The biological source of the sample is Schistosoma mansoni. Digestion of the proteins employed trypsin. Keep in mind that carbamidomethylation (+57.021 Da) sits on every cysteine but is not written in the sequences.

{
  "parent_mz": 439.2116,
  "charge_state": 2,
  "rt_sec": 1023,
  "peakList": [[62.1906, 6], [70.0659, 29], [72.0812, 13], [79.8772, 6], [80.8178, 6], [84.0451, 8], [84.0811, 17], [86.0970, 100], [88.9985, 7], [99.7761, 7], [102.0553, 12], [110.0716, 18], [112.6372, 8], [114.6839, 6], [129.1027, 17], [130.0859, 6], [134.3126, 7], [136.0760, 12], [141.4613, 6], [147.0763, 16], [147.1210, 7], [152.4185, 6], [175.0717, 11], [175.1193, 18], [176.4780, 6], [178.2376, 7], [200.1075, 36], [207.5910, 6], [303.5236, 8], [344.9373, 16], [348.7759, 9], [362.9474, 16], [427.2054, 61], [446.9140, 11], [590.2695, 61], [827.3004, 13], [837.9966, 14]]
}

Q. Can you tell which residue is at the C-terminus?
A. That is arginine (R).

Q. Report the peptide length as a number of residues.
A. It has 7 residues.

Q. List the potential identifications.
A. SSLYHDR
Assignment confidence: good
Other candidates: none found

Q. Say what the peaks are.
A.
86.0970  immonium L/I
110.0716  immonium H
136.0760  immonium Y
147.0763  a2
175.0717  b2
175.1193  y1
427.2054  y3
590.2695  y4

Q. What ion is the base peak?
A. m/z 86.0970 is immonium L/I: the immonium ion of leucine or isoleucine.

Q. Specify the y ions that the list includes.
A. y1, y3 and y4.